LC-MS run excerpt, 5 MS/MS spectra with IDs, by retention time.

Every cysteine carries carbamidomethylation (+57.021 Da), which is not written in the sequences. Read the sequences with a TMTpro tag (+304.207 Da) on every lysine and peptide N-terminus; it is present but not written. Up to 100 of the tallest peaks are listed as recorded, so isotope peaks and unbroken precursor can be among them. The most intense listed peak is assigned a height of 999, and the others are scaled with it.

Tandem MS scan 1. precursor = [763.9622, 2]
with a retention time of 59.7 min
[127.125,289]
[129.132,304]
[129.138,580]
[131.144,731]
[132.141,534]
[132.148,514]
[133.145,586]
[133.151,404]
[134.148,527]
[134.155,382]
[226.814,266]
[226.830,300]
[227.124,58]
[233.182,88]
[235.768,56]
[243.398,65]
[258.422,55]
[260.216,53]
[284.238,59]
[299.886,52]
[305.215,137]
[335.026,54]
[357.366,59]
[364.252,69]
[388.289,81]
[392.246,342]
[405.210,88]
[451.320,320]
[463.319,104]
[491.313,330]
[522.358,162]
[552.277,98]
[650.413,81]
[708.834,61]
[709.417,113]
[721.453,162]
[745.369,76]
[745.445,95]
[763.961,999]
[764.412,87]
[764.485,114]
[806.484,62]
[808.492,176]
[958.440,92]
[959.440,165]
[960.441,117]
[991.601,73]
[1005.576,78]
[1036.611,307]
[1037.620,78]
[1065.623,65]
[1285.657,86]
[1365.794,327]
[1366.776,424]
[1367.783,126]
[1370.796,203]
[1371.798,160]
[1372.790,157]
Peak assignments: prec²⁺ (763.961), tag reporter (131.144), tag reporter (133.145), tag reporter (129.138), tag reporter (132.141), tag reporter (134.148), tag reporter (132.148), tag reporter (133.151), tag reporter (134.155), b1 (392.246), b2 (491.313), y1 (451.320), y7 (1036.611), tag reporter (129.132), tag reporter (127.125), y4 (721.453), y2 (522.358), whole tag (305.215), a2 (463.319), y3 (650.413), b7 (1005.576), y7+i (1037.620), a1 (364.252)
Potential peptides:
#1 SVPFAAQAK | 99%
Theoretical neutral mass: 1525.9114 Da
Intensity explained: 66%
Bond coverage: 6 of 8
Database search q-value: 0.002
Organism: Bdellovibrio bacteriovorus
Residues whose order the peaks leave open: P3-A5

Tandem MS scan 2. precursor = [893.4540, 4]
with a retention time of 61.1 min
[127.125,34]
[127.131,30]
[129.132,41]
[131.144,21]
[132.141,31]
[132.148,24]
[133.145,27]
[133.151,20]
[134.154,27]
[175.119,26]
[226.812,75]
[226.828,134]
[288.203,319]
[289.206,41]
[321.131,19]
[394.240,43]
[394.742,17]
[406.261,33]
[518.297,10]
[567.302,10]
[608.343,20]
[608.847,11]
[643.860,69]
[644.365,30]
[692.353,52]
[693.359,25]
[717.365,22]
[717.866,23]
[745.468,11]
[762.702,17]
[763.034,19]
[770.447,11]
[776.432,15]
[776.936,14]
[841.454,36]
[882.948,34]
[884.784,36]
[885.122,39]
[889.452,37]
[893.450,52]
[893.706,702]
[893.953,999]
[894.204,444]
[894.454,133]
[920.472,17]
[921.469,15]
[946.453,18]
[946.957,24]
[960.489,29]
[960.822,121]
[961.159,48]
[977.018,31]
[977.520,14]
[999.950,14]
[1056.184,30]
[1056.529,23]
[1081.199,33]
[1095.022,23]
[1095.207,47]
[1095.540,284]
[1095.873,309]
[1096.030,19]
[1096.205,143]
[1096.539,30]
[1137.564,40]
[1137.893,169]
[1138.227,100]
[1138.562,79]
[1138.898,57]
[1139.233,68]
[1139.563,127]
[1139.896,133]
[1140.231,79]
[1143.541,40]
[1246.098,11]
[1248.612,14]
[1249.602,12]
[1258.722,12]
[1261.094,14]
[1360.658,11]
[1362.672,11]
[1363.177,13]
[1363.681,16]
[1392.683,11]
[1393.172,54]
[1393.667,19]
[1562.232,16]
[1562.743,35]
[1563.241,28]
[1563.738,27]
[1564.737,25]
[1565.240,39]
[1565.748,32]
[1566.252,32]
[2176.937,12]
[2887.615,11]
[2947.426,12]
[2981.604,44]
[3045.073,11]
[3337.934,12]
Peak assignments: y2 (288.203), b9²⁺ (643.860), prec⁴⁺ (893.450), y6 (692.353), b28³⁺ (1095.207), b4²⁺ (394.240), tag reporter (129.132), y2+i (289.206), tag reporter (127.125), b1 (406.261), tag reporter (132.141), tag reporter (127.131), b9²⁺+i (644.365), b24³⁺ (960.489), tag reporter (134.154), tag reporter (133.145), y1 (175.119), y6+i (693.359), tag reporter (132.148), y12²⁺+i (717.866), y12²⁺ (717.365), tag reporter (131.144), b8²⁺ (608.343), tag reporter (133.151), b4²⁺+i (394.742), y8 (920.472), y8+i (921.469), b12²⁺ (776.432), b12²⁺+i (776.936), b4-NH3 (770.447), b8²⁺+i (608.847), b7-NH3²⁺ (518.297)
Potential peptides:
#1 TPQRPPAYAPPAEAAEGEERLDLDTSTDIR | 90%
Theoretical neutral mass: 3569.7923 Da
Intensity explained: 18%
Bond coverage: 10 of 29
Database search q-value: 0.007
Organism: Bdellovibrio bacteriovorus
Residues whose order the peaks leave open: P2-R4, P5-Y8, P10-A12, E13-E18, E19-D22, L23-D24, T25-D28

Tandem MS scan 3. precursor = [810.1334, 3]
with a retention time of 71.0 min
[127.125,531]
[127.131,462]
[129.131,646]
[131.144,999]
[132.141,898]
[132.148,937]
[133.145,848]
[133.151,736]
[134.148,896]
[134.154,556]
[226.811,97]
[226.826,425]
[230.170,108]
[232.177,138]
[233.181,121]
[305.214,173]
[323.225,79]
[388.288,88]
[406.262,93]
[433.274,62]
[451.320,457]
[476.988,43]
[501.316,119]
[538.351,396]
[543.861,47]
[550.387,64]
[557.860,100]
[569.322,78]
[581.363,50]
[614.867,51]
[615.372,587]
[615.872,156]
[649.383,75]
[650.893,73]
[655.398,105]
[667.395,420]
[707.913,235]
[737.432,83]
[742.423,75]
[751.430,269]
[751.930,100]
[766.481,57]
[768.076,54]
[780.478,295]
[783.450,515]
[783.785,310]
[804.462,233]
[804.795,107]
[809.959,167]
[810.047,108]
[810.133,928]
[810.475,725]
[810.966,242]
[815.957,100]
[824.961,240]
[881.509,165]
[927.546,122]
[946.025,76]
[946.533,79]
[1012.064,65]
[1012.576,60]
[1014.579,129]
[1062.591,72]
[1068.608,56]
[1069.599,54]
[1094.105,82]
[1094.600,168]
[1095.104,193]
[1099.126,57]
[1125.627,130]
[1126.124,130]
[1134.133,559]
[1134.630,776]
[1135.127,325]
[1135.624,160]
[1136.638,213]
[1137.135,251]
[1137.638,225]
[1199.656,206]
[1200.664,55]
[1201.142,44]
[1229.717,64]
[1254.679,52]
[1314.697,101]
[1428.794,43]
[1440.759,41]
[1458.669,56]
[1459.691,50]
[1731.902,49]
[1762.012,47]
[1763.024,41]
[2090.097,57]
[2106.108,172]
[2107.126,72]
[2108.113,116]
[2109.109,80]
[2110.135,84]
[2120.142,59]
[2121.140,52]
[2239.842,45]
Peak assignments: tag reporter (131.144), tag reporter (132.148), prec³⁺ (810.133), tag reporter (132.141), tag reporter (134.148), tag reporter (133.145), tag reporter (133.151), tag reporter (129.131), b5²⁺ (615.372), tag reporter (134.154), tag reporter (127.125), tag reporter (127.131), y1 (451.320), y3 (667.395), y2 (538.351), y4 (780.478), b8²⁺ (751.430), b9²⁺ (824.961), b7²⁺ (707.913), prec-NH3³⁺ (804.462), y8 (1199.656), whole tag (305.214), b10²⁺ (881.509), b5²⁺+i (615.872), y6 (1014.579), y5 (927.546), b3²⁺ (501.316), prec-NH3³⁺+i (804.795), y9 (1314.697), b9-H2O²⁺ (815.957), b4²⁺ (557.860), b8²⁺+i (751.930), b1 (406.262), b11²⁺+i (946.533), b2 (569.322), b11²⁺ (946.025), y3-H2O (649.383), b8-H2O²⁺ (742.423), b6²⁺ (650.893), y12²⁺ (1012.064), y8+i (1200.664), b10 (1762.012), b10+i (1763.024)
Potential peptides:
#1 TYKLDANSFIESK | 99%
Theoretical neutral mass: 2427.3831 Da
Intensity explained: 62%
Bond coverage: 12 of 12
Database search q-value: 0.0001
Organism: Bdellovibrio bacteriovorus
Residues whose order the peaks leave open: none

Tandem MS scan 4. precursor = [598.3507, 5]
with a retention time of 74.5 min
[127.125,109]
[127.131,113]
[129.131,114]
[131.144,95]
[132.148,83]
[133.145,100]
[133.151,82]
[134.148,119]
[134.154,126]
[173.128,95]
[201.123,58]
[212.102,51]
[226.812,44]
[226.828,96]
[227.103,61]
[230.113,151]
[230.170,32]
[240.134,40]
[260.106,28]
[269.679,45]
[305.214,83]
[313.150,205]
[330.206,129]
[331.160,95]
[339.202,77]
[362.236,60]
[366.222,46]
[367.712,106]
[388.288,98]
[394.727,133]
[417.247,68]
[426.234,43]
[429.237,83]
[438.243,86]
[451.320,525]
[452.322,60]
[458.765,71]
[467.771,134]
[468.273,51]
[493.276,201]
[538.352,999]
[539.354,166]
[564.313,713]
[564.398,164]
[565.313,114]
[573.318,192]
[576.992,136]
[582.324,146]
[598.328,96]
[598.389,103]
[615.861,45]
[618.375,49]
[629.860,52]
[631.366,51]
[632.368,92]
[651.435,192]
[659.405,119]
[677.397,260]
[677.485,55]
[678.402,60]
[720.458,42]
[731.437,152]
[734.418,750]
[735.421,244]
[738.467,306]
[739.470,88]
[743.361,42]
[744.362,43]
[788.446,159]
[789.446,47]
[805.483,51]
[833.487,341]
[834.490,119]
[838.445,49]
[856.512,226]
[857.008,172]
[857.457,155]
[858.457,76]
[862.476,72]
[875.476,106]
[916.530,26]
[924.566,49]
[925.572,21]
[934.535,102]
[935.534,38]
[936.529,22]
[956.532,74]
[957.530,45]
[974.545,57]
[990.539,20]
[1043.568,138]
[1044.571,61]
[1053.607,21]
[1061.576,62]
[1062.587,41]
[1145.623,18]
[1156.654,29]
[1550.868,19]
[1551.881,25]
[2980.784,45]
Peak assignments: y2 (538.352), b5 (734.418), b3 (564.313), y1 (451.320), b6 (833.487), y4 (738.467), b4 (677.397), b5+i (735.421), y10²⁺ (856.512), int TQT-H2O (313.150), b2 (493.276), y3 (651.435), y10²⁺+i (857.008), y2+i (539.354), int PEKE (788.446), int TQ (230.113), tag reporter (134.154), b6+i (834.490), int PEK (659.405), tag reporter (134.148), b3+i (565.313), tag reporter (129.131), tag reporter (127.131), tag reporter (127.125), int PEKES (875.476), b7 (934.535), tag reporter (133.145), int VT-CO (173.128), int TQT (331.160), tag reporter (131.144), y4+i (739.470), tag reporter (132.148), whole tag (305.214), tag reporter (133.151), int PE (227.103), b1 (362.236), y1+i (452.322), b4+i (678.402), int VT (201.123), int PEKESV (974.545), int TQ-H2O (212.102), y6 (924.566), int PEKE+i (789.446), y2²⁺ (269.679), y4-H2O (720.458), b7+i (935.534), b7-H2O (916.530), b7+2i (936.529), y6+i (925.572), y7 (1053.607), b9-H2O (1145.623)
Potential peptides:
#1 GMALGVTQTLPEKESVSLSK | 99%
Theoretical neutral mass: 2986.7194 Da
Intensity explained: 69%
Bond coverage: 14 of 19
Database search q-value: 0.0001
Organism: Bdellovibrio bacteriovorus
Residues whose order the peaks leave open: Q8-L10, P11-K13, S15-V16

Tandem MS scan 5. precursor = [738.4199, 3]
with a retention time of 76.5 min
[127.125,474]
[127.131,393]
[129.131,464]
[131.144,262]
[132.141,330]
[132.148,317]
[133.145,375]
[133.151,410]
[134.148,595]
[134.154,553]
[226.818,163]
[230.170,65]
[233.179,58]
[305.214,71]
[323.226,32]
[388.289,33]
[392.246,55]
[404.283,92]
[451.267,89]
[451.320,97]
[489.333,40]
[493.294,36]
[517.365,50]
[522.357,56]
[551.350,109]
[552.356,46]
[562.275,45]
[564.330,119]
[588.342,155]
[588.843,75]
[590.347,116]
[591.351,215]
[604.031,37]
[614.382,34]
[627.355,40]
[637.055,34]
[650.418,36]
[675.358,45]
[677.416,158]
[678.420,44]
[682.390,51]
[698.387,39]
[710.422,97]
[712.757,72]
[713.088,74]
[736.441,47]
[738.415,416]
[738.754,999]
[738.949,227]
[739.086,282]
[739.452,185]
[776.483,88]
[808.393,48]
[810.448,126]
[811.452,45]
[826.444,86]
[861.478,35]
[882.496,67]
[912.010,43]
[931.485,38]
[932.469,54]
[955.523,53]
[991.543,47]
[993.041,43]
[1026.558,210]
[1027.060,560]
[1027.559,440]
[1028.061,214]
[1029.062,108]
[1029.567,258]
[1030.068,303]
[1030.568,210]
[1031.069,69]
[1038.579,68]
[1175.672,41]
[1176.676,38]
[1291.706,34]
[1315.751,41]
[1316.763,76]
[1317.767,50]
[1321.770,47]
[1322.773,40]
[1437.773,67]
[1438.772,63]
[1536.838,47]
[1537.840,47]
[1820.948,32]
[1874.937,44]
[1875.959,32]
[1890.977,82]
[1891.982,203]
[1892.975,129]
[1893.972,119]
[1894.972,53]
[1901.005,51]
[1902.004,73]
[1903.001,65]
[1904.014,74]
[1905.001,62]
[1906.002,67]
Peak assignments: prec³⁺+i (738.754), tag reporter (134.148), tag reporter (134.154), tag reporter (127.125), tag reporter (129.131), prec³⁺ (738.415), tag reporter (133.151), tag reporter (127.131), tag reporter (133.145), tag reporter (132.141), tag reporter (132.148), prec³⁺+2i (739.086), tag reporter (131.144), b4 (677.416), y6²⁺ (588.342), b3 (564.330), y3 (451.267), b5 (776.483), y6²⁺+i (588.843), whole tag (305.214), b7 (1038.579), y8 (1437.773), y8+i (1438.772), b1 (392.246), y9+i (1537.840), y9 (1536.838), b4+i (678.420), y6 (1175.672), y6+i (1176.676), b2 (493.294)
Potential peptides:
#1 STALVFDKYELYR | 99%
Theoretical neutral mass: 2212.2389 Da
Intensity explained: 52%
Bond coverage: 7 of 12
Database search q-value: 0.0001
Organism: Bdellovibrio bacteriovorus
Residues whose order the peaks leave open: F6-D7, K8-E10, L11-R13
Probable second peptide in the scan: VFM(+15.99)QPASEGTGIIAGGAMR (3+, m/z 738.38): b2 (551.350), y6 (562.275), y7 (675.358), b3 (698.387), b4 (826.444)

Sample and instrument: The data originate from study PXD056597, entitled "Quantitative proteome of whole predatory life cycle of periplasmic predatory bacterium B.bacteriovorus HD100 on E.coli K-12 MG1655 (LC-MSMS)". The sample under study is from Bdellovibrio bacteriovorus HD100. Peptides were produced with trypsin as the protease. The measurements were made on Orbitrap Fusion Lumos.